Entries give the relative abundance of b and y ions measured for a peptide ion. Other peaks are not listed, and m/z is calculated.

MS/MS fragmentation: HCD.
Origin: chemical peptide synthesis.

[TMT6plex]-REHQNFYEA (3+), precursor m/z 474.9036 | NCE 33
219.098 1.00 y2
326.690 2.00 b3++
386.271 2.00 b1
390.719 7.00 b4++
447.741 93.02 b5++
521.275 100.00 b6++
602.807 38.99 b7++
652.373 2.00 b3
667.328 24.00 b8++
894.474 1.00 b5

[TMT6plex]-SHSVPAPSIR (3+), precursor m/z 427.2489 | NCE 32
175.119 11.00 y1
227.634 27.00 b2++
236.648 11.00 y4++
271.150 41.99 b3++
288.203 2.00 y2
317.202 7.00 b1
320.692 12.00 y6++
369.211 1.00 b5++
375.235 4.00 y3
454.261 27.00 b2
472.288 54.98 y4
541.293 40.99 b3
543.325 16.00 y5
640.378 100.00 y6
739.446 1.00 y7

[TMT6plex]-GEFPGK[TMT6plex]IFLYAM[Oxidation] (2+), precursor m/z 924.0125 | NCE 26
237.090 5.00 y2
400.154 6.00 y3
416.234 6.00 b2
563.303 13.00 b3
594.363 9.00 b7++
667.897 18.01 b8++
724.439 50.98 b9++
805.971 79.98 b10++
841.490 100.00 b11++
1187.719 10.00 b7
1284.722 16.00 y9
1334.787 7.00 b8
1431.791 7.00 y10
1447.871 8.00 b9

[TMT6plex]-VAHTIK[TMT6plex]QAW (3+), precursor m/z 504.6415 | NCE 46
205.097 6.00 y1
269.171 26.00 b3++
276.134 1.00 y2
319.695 14.00 b4++
329.239 37.99 b1
400.276 100.00 b2
537.335 21.00 b3
554.866 2.00 b6++
638.382 6.00 b4
751.466 2.00 b5
761.451 4.00 y4

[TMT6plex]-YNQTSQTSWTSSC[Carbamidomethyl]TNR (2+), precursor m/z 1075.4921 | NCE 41
175.119 70.02 y1
289.162 20.00 y2
390.210 18.99 y3
393.234 100.00 b1
507.276 77.00 b2
550.240 25.00 y4
635.335 83.01 b3
637.272 34.01 y5
724.304 40.99 y6
736.383 77.00 b4
823.415 56.01 b5
825.352 40.99 y7
951.473 39.99 b6
1011.431 39.99 y8
1052.521 38.99 b7
1098.463 52.00 y9
1139.553 47.00 b8
1327.570 21.00 y11
1414.602 42.99 y12
1515.649 26.00 y13
1643.708 12.00 y14

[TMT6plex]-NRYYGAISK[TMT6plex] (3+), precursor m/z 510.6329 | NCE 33
250.661 16.00 b2++
288.700 3.00 y3++
332.192 5.00 b3++
344.213 2.00 b1
376.276 29.00 y1
413.724 6.00 b4++
442.235 12.00 b5++
463.308 100.00 y2
477.753 25.00 b6++
534.295 14.00 b7++
576.392 25.00 y3
577.811 10.00 b8++
704.450 20.00 y5
954.500 7.00 b6
1030.577 5.00 y7
1067.583 4.00 b7

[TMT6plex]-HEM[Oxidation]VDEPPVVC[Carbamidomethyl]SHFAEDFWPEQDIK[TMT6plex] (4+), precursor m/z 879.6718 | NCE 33
322.157 3.00 b3++
366.726 4.00 y4++
367.229 9.00 b1
376.276 71.00 y1
429.205 11.00 b5++
479.774 100.00 y6++
489.360 56.01 y2
493.726 8.00 b6++
496.272 6.00 b2
542.253 9.00 b7++
572.814 10.00 y7++
604.387 46.00 y3
732.445 47.00 y4
742.376 5.00 b4
857.402 17.00 b5
861.488 30.00 y5
881.908 6.00 b13++
955.442 8.00 b14++
958.541 60.99 y6
986.445 30.00 b6
990.961 9.00 b15++
1055.482 16.00 b16++
1112.996 40.99 b17++
1186.530 36.01 b18++
1217.091 4.00 y18++
1279.570 10.00 b19++

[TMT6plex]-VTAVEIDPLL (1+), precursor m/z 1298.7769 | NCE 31
329.239 17.00 b1
342.239 5.00 y3
430.286 13.00 b2
501.323 30.00 b3
600.392 34.01 b4
729.434 68.02 b5
842.518 27.00 b6
957.545 100.00 b7
1054.598 3.00 b8
1167.682 6.00 b9

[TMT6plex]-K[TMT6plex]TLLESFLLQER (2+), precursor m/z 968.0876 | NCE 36
175.119 96.63 y1
432.220 13.49 y3
565.863 42.70 b6++
587.428 64.06 b1
639.397 68.55 b7++
688.476 20.23 b2
695.939 100.00 b8++
752.481 33.72 b9++
801.560 32.59 b3
805.457 14.61 y6
816.510 14.61 b10++
881.032 15.73 b11++
892.489 69.68 y7
914.644 15.73 b4
1021.531 21.35 y8
1043.687 52.83 b5
1130.719 19.10 b6
1134.615 33.72 y9
1247.699 39.33 y10
1277.787 23.60 b7
1348.747 61.82 y11
1390.871 29.22 b8
1503.955 21.35 b9
1761.056 20.23 b11

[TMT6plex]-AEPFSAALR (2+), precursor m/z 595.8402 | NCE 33
175.119 100.00 y1
288.203 5.00 y2
301.207 37.01 b1
359.240 4.00 y3
430.250 89.99 b2
517.309 5.00 y5
527.303 5.00 b3
674.371 10.00 b4
761.430 70.02 y7
832.440 17.00 b6
890.473 13.00 y8
903.477 36.01 b7
1016.561 16.00 b8

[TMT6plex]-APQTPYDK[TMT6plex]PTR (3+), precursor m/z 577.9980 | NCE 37
175.119 22.00 y1
276.167 1.00 y2
301.207 41.99 b1
365.742 100.00 y4++
373.219 12.00 y3
398.260 2.00 b2
423.256 2.00 y5++
526.319 17.00 b3
553.314 15.00 y7++
603.838 6.00 y8++
627.366 20.00 b4
667.867 3.00 y9++
680.387 20.00 b8++
716.393 64.99 y10++
730.477 13.00 y4
779.438 9.00 b10++
845.504 3.00 y5
887.482 2.00 b6
1002.509 32.01 b7
1008.568 2.00 y6
1105.620 16.00 y7
1206.668 4.00 y8
1431.779 1.00 y10

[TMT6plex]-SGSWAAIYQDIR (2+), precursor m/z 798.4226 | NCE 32
175.119 16.00 y1
288.203 100.00 y2
317.202 8.00 b1
374.224 3.00 b2
403.230 2.00 y3
461.256 7.00 b3
531.289 1.00 y4
647.335 8.00 b4
694.352 5.00 y5
718.372 14.00 b5
789.409 47.00 b6
807.436 3.00 y6
878.473 5.00 y7
902.493 23.00 b7
949.510 7.00 y8
1065.557 7.00 b8
1135.589 5.00 y9
1193.615 4.00 b9
1222.621 2.00 y10
1279.643 8.00 y11
1308.642 50.00 b10
1421.726 6.00 b11

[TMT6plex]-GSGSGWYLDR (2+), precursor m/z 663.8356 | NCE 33
175.119 100.00 y1
287.192 6.00 b1
290.146 5.00 y2
374.224 5.00 b2
403.230 3.00 y3
431.245 3.00 b3
518.277 6.00 b4
566.293 4.00 y4
575.299 13.00 b5
761.378 32.01 b6
809.394 3.00 y6
896.426 5.00 y7
924.441 25.00 b7
953.448 6.00 y8
1037.525 7.00 b8
1040.480 3.00 y9
1152.552 36.01 b9

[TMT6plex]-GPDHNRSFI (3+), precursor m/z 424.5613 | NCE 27
132.102 26.00 y1
279.170 6.00 y2
287.192 14.00 b1
318.669 33.01 b4++
366.202 6.00 y3
375.690 9.00 b5++
387.206 89.99 y6++
453.741 12.00 b6++
493.246 2.00 y8++
497.257 30.00 b7++
499.271 100.00 b3
522.303 13.00 y4
570.791 70.02 b8++
636.346 62.01 y5
773.405 5.00 y6
888.432 2.00 y7